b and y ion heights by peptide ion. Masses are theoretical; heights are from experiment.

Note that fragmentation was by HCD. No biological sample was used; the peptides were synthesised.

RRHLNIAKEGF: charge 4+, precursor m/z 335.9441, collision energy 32
(166.09 230) = y1
(223.11 60) = y2
(225.64 230) = b3^2
(226.47 50) = b5^3
(282.18 130) = b4^2
(313.21 140) = b2
(339.20 999) = b5^2
(352.15 20) = y3
(395.74 60) = b6^2
(431.26 130) = b7^2
(450.27 20) = b3
(480.25 210) = y4
(495.31 20) = b8^2
(551.28 130) = y5
(677.40 20) = b5

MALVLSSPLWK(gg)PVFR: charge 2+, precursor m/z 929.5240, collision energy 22
(316.17 250) = b3
(415.24 290) = b4
(518.31 579) = y4
(528.32 320) = b5
(615.35 130) = b6
(702.39 150) = b7
(722.41 140) = y11^2
(760.45 190) = y5
(771.94 110) = y12^2
(828.49 150) = y13^2
(946.53 140) = y6
(1098.60 80) = b10
(1156.66 999) = y8
(1243.69 470) = y9
(1330.73 539) = y10
(1340.74 220) = b11
(1443.81 330) = y11

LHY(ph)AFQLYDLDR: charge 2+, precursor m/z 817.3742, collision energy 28
(175.12 210) = y1
(251.15 599) = b2
(403.23 180) = y3
(494.18 360) = b3
(518.26 80) = y4
(565.22 190) = b4
(681.32 160) = y5
(712.29 170) = b5
(760.83 999) = y11^2
(794.40 200) = y6
(840.34 150) = b6
(922.46 190) = y7
(953.43 70) = b7
(1069.53 320) = y8
(1140.57 420) = y9
(1383.60 829) = y10

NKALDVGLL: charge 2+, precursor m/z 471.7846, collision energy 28
(132.10 539) = y1
(243.15 60) = b2
(245.19 230) = y2
(302.21 60) = y3
(314.18 70) = b3
(349.70 40) = b7^2
(401.28 20) = y4
(406.24 20) = b8^2
(427.27 120) = b4
(542.29 130) = b5
(641.36 100) = b6
(698.38 999) = b7
(811.47 360) = b8

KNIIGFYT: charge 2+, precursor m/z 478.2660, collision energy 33
(120.07 999) = y1
(243.15 120) = b2
(283.13 440) = y2
(356.23 210) = b3
(526.33 240) = b5
(673.40 709) = b6
(836.47 100) = b7

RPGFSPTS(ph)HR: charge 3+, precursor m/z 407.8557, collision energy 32
(156.59 30) = y2^2
(175.12 350) = y1
(254.16 110) = b2
(273.15 80) = b5^2
(311.18 470) = b3
(312.18 230) = y2
(339.14 90) = y5^2
(458.25 909) = b4
(479.18 50) = y3
(545.28 999) = b5
(580.22 20) = y4
(642.34 10) = b6
(677.28 60) = y5
(743.38 10) = b7

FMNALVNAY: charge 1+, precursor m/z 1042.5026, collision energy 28
(253.12 30) = y2
(279.12 120) = b2
(367.16 80) = y3
(393.16 519) = b3
(464.20 999) = b4
(466.23 60) = y4
(577.28 729) = b5
(579.31 40) = y5
(650.35 10) = y6
(676.35 340) = b6
(790.39 90) = b7
(861.43 330) = b8

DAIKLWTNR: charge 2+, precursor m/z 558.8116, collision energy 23
(175.12 90) = y1
(187.07 160) = b2
(289.16 60) = y2
(300.16 390) = b3
(390.21 250) = y3
(409.24 779) = y6^2
(428.25 160) = b4
(465.78 559) = y7^2
(501.30 659) = y8^2
(541.33 450) = b5
(576.29 999) = y4
(689.37 969) = y5
(727.41 80) = b6
(817.47 460) = y6